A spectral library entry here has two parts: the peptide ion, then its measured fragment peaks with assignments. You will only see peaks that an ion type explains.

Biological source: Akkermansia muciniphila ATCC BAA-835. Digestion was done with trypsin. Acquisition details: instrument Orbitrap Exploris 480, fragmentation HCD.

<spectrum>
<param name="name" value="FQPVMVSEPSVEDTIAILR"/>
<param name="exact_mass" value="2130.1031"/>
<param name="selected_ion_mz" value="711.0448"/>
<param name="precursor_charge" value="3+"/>
<mz_array>120.081 930.532 175.119 276.134 607.344 1213.685 801.484 472.325 102.055 328.169 702.362 1116.627 585.411 427.239 686.458 1029.596 259.108 104.053 603.300 288.203 101.071 918.448 514.273 413.204</mz_array>
<intensity_array>1.000 0.960 0.699 0.645 0.633 0.633 0.574 0.507 0.468 0.421 0.407 0.323 0.315 0.311 0.306 0.294 0.244 0.238 0.229 0.210 0.207 0.192 0.174 0.156</intensity_array>
<annotation>"F immonium" "y8+" "y1+" "b2+" "y11++" "y11+" "y7+" "y4+" "E immonium" "internal-PVM" "b6+" "y10+" "y5+" "internal-PVMV" "y6+" "y9+" "b2-NH3+" "M immonium" "b5+" "y2+" "Q immonium" "b8+" "internal-PVMVS" "internal-VSEP"</annotation>
</spectrum>
P(correct): 99%

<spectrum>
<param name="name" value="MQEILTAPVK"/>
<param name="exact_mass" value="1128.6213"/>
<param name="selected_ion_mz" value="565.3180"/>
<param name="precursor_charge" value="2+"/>
<mz_array>870.530 104.053 343.234 129.102 260.106 628.402 741.492 389.149 515.320 490.792 981.559 414.271 147.113 243.080 998.588 258.108 852.523 215.138 197.128 169.133 502.230 556.806 130.085 372.124 187.145 169.098 325.224 101.071 232.112 556.308 141.102</mz_array>
<intensity_array>1.000 0.887 0.662 0.629 0.554 0.487 0.389 0.342 0.325 0.241 0.236 0.234 0.226 0.204 0.155 0.092 0.086 0.084 0.071 0.067 0.065 0.065 0.057 0.048 0.046 0.044 0.043 0.041 0.039 0.038 0.037</intensity_array>
<annotation>"y8+" "M immonium" "y3+" "y1-H2O+" "b2+" "y6+" "y7+" "b3+" "y5+" "y9-H2O++" "y9-NH3+" "y4+" "y1+" "b2-NH3+" "y9+" "internal-QE" "y8-H2O+" "internal-LT" "internal-PV" "internal-PV-CO" "b4+" "parent-NH3++" "y1-NH3+" "b3-NH3+" "internal-LT-CO" "internal-AP" "y3-H2O+" "Q immonium" "a2+" "parent-H2O++" "internal-AP-CO"</annotation>
</spectrum>
P(correct): 98%